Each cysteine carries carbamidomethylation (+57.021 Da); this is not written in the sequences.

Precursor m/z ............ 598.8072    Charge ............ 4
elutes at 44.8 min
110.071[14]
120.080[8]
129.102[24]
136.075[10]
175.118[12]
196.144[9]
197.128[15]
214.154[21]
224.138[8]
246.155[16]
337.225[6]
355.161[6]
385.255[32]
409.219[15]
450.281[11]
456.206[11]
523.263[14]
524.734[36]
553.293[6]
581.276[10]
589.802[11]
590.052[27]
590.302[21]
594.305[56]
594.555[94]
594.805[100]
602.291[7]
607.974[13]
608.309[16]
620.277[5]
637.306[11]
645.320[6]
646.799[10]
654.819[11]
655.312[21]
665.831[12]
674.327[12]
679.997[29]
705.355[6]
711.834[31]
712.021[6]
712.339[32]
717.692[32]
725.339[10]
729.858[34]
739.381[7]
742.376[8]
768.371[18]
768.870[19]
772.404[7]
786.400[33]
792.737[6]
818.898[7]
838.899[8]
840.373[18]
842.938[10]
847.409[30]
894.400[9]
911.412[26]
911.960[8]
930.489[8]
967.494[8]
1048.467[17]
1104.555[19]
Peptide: QLISEKGTINFLHADCDKFR (confident, 99%)
PTMs: only the fixed ones | Molecular formula: C105H166N30O32S | Calculated mass: 2391.2005 Da | Mass error: -0.3 ppm | Protein match: Endoplasmic reticulum resident protein 44 (ERP44, Q9BS26) | Residues: 286-305
Annotated peaks: imm. H = 110.071 | imm. F = 120.080 | y1 = 175.118 | a2 = 214.154 | b2-H2O = 224.138 | b3-H2O = 337.225 | y3 = 450.281 | y7^2+ = 456.206 | y8^2+ = 524.734 | b5-H2O = 553.293 | y9^2+ = 581.276 | precursor-H2O^4+ = 594.305 | precursor-NH3^4+ = 594.555 | precursor-NH3^4+ M+1 = 594.805 | y15^3+ = 607.974 | y15^3+ M+1 = 608.309 | y17^3+ = 679.997 | y11^2+ = 711.834 | y11^2+ M+1 = 712.339 | y18^3+ = 717.692 | y5 = 725.339 | y12^2+ = 768.371 | y12^2+ M+1 = 768.870 | y13^2+ = 818.898 | y14-NH3^2+ = 838.899 | y6 = 840.373 | y14^2+ = 847.409 | y7 = 911.412 | y8 = 1048.467
Likely also present: TGTYRQLFHPEQLITGKEDAANNYAR [z=5] - y2 = 246.155 | y3 = 409.219 | y4 = 523.263 | y5 = 637.306 | y8 = 894.400 | b8 = 967.494 | b9 = 1104.555

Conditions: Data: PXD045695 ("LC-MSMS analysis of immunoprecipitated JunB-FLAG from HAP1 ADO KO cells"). The sample comes from Homo sapiens. The study asks whether N-terminal cysteine proteins are acetylated by NatA or oxidised by the oxygen-sensing enzyme ADO. Here, FLAG-tagged JunB was immunoprecipitated from ADO knockout HAP1 cells treated with control siRNA or siRNA against NAA10 or NAA20, with two biological replicates each. The JunB N-terminal acetylation status was then determined by LC-MS/MS. Conditions of this sample: strain: HAP1; material: cells; genotype: ADO knockout, transfected with JUNB-FLAG plasmid; health: chronic myelogenous leukemia derived cell line; treatment: non-targeting control siRNA; dose: 25 nM siRNA; medium: IMDM; extract: JUNB-FLAG immunoprecipitation (Flag-Trap), Arg-C digest. MS instrument: Orbitrap Eclipse | fragmentation: HCD.